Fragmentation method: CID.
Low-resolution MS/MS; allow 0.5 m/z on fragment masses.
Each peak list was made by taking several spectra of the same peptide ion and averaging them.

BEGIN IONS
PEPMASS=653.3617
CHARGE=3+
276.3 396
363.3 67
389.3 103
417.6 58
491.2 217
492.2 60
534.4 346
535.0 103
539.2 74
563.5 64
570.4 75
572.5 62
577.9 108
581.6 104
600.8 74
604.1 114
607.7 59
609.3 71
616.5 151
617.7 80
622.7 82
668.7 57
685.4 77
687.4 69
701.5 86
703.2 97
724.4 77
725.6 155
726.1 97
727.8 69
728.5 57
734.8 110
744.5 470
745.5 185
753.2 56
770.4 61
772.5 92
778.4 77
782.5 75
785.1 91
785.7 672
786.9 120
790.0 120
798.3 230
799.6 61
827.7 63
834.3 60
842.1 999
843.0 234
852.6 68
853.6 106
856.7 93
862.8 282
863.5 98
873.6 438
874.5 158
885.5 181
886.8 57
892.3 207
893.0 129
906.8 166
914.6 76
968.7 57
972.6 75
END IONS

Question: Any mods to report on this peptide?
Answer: No, none to report.

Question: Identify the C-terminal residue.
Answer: It is arginine (R).

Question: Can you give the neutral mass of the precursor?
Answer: From (m/z − 1.00728) × 3 we get 1957.063 Da.

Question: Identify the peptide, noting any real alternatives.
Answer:
1. AYQGAPIAITVEGANILTR (very high, 99%)

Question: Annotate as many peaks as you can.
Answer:
m/z 276.3: y(2)
m/z 389.3: y(3)
m/z 616.5: y(5)
m/z 687.4: y(6)
m/z 744.5: y(7)
m/z 873.6: y(8)
m/z 972.6: y(9)
m/z 734.8: y(14)^2+
m/z 862.8: y(17)^2+
m/z 363.3: b(3)
m/z 491.2: b(5)
m/z 701.5: b(7)
m/z 772.5: b(8)
m/z 885.5: b(9)
m/z 785.7: b(16)^2+
m/z 842.1: b(17)^2+
m/z 725.6: y(14)-18^2+
m/z 853.6: y(17)-18^2+
m/z 570.4: b(6)-18
m/z 534.4: b(11)-18^2+
m/z 492.2: b(5) 13C
m/z 745.5: y(7) 13C
m/z 874.5: y(8) 13C

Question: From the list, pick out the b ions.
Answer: b3, b5, b7, b8, b9, b16 and b17.

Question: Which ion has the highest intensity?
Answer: m/z 842.1 is labelled b(17)^2+, which refers to the first 17 residues (AYQGAPIAITVEGANIL), charge 2+.